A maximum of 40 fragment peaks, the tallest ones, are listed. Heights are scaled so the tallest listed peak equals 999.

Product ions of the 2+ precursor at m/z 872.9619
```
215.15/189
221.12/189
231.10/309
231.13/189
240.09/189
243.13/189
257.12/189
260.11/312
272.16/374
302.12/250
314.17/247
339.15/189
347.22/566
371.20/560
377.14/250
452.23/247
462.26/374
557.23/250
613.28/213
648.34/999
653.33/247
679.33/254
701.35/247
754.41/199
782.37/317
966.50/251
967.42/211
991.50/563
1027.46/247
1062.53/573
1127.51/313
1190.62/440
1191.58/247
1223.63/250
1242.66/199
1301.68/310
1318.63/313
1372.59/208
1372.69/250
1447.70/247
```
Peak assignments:
347.22: y3 +SIK
462.26: y4 +D
648.34: y5 +W
991.50: y8 +TEI
1062.53: y9 +A
1190.62: y10 +Q
1447.70: y12 +EQ
754.41: b7
966.50: b9-H2O
Possible peptides: {"ALLEQQATEIWDSIK": "secure"}
Modified residues: none | Chemical formula: C78H125N19O26 | Precursor mass error: +2.8 ppm | Matched intensity: 35% | Bond coverage: 7 of 14 | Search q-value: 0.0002 | Source protein: Ubiquitin-like modifier-activating enzyme ATG7 (atg7, A0A8K9VEZ5) | Protein positions: 133-147 | Species: Oncorhynchus mykiss | Order taken from the database: A1-L3, E4-Q5, T8-I10, S13-K15

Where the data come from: The sample is from Oncorhynchus mykiss. Conditions of this sample: material: posterior intestinal mucosa; treatment: Yersinia ruckeri biotype 1 (CSF007-82) bath exposure; time: 3 days post exposure; extract: FASP tryptic digest. Digestion of the proteins employed trypsin. The instrument used was TripleTOF 5600.